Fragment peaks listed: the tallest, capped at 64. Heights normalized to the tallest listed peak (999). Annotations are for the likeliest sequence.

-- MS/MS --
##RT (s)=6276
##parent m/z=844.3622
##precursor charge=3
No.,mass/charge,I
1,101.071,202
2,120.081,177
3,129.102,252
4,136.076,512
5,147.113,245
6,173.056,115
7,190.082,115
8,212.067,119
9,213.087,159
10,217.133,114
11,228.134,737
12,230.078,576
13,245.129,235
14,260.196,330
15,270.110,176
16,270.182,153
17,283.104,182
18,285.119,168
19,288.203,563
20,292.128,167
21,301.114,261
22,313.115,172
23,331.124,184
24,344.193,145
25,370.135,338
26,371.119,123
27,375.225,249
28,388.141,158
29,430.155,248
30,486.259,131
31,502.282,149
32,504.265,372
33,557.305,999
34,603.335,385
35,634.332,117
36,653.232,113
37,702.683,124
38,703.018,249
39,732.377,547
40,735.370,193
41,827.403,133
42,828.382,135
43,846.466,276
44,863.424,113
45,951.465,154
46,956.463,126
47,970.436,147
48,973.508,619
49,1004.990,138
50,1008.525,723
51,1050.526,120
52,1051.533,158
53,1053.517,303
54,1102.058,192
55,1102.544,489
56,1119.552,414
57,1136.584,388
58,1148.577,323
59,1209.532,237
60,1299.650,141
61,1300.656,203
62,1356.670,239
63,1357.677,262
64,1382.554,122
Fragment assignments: 288.203 [y_2 +LR]; 557.305 [y_5 +PGD]; 1209.532 [y_11]; 173.056 [b_2 +DG]; 301.114 [b_3 +Q]; 430.155 [b_4 +E]; 283.104 [b_3-H2O]; 101.071 [Imm-Q]; 120.081 [Imm-F]; 136.076 [Imm-Y]
Possible peptides: {"DGQEYPFVAEGEPHMDGDPGDLR": "good"}
Modified residues: none; Theoretical neutral mass: 2530.0707 Da; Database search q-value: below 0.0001; From protein: J domain-containing protein (DPMN_184562, A0A9D4DJU5)

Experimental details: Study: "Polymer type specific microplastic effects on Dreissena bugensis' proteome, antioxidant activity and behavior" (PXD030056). Source organism: Dreissena rostriformis bugensis. Conditions of this sample: material: digestive gland. Peptides were generated by digestion with trypsin. Tandem mass spectra were obtained on Q Exactive HF-X.